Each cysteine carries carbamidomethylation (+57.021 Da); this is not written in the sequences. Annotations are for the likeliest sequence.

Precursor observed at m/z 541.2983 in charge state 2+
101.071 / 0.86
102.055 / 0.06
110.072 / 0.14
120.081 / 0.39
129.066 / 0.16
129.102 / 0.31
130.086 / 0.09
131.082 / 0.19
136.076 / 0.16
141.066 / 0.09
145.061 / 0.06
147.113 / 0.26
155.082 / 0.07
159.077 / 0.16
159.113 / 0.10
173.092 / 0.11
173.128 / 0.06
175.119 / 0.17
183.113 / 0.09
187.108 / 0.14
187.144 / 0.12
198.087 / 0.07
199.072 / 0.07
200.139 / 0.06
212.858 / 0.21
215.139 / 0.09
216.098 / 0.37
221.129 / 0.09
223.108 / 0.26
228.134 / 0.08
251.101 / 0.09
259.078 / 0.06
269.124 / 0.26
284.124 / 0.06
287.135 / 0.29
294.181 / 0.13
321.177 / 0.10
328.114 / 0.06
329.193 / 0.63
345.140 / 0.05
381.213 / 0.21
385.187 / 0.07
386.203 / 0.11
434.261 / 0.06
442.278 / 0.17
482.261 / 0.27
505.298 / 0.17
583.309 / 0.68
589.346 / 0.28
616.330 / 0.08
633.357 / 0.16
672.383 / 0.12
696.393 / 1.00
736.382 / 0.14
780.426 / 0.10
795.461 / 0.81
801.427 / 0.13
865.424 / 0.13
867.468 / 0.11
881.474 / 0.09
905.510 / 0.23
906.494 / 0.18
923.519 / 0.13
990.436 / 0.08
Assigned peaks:
m/z 147.113: y_1 +K
m/z 294.181: y_2 +F
m/z 381.213: y_3 +S
m/z 482.261: y_4 +T
m/z 583.309: y_5 +T
m/z 696.393: y_6 +I
m/z 795.461: y_7 +V
m/z 923.519: y_8 +Q
m/z 159.077: b_2 +AS
m/z 287.135: b_3 +Q
m/z 386.203: b_4 +V
m/z 129.102: y_1-H2O
m/z 130.086: y_1-NH3
m/z 905.510: y_8-H2O
m/z 906.494: y_8-NH3
m/z 141.066: b_2-H2O
m/z 269.124: b_3-H2O
m/z 131.082: a_2
m/z 187.144: internal IT-CO
m/z 198.087: internal SQ-H2O
m/z 200.139: internal QV-CO
m/z 215.139: internal IT
m/z 216.098: internal SQ
m/z 228.134: internal QV
m/z 101.071: Q immonium
m/z 120.081: F immonium
Sequence: ASQVITTSFK
Match confidence: secure
Elemental formula: C48H80N12O16; Mass error: +0.5 ppm; Cleavages seen: 8 of 9; Stretches of unproven order: A1-S2

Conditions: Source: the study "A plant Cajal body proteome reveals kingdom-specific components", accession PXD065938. The sample comes from Nicotiana benthamiana. Recorded for this sample: material: leaf; extract: streptavidin-enriched biotinylated proteins; treatment: biotin labelling; method: Q Exactive HF, top7; pooled peak list. Digestion: trypsin. Note that fragments of known charge are reported as if singly charged.